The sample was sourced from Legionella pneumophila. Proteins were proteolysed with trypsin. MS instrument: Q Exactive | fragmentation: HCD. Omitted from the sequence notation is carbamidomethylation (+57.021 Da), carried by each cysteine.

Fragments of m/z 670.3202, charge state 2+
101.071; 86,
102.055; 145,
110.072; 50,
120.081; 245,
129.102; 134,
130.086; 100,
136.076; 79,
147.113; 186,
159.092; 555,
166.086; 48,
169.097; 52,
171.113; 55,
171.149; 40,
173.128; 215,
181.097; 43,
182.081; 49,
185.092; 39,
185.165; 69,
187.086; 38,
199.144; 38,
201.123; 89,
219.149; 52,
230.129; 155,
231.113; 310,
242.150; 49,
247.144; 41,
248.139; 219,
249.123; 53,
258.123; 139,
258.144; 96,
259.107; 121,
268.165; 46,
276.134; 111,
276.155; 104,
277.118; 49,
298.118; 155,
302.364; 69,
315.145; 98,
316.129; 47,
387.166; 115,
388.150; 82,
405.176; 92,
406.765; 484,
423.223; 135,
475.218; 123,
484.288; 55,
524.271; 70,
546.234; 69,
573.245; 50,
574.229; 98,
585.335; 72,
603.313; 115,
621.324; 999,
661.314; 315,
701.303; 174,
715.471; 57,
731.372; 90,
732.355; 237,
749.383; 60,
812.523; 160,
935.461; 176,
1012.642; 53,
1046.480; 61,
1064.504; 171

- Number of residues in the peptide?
  Peptide length = 10 residues.

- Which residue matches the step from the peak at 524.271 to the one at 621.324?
  The gap comes to 97.053. The residue that fits is proline (P), residue mass 97.053.

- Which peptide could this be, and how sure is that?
  - QFEWQPTFEK, 0.99

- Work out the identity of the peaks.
  147.113 -> y1 +K, 276.155 -> y2 +E, 423.223 -> y3 +F, 524.271 -> y4 +T, 621.324 -> y5 +P, 749.383 -> y6 +Q, 935.461 -> y7 +W, 276.134 -> b2 +QF, 405.176 -> b3 +E, 129.102 -> y1-18, 130.086 -> y1-17, 258.144 -> y2-18, 603.313 -> y5-18, 731.372 -> y6-18, 732.355 -> y6-17, 258.123 -> b2-18, 259.107 -> b2-17, 387.166 -> b3-18, 388.150 -> b3-17, 573.245 -> b4-18, 574.229 -> b4-17, 701.303 -> b5-18, 1046.480 -> b8-18, 101.071 -> a1, 248.139 -> a2, 661.314 -> precursor-18^2+, 231.113 -> internal TF-18, 249.123 -> internal TF, 277.118 -> internal FE, 298.118 -> internal EW-18, 315.145 -> internal WQ, 316.129 -> internal EW, 475.218 -> internal PTFE, 102.055 -> immonium E, 120.081 -> immonium F, 159.092 -> immonium W

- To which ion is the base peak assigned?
  m/z: 621.324 | Ion: y5 | Description: the last 5 residues (PTFEK), charge 1+

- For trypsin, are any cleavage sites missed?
  None.

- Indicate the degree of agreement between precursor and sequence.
  Calc. m/z 670.3195, error +1.0 ppm.

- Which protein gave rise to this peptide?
  Uncharacterized protein (Q8RNN8), residues 125 to 134.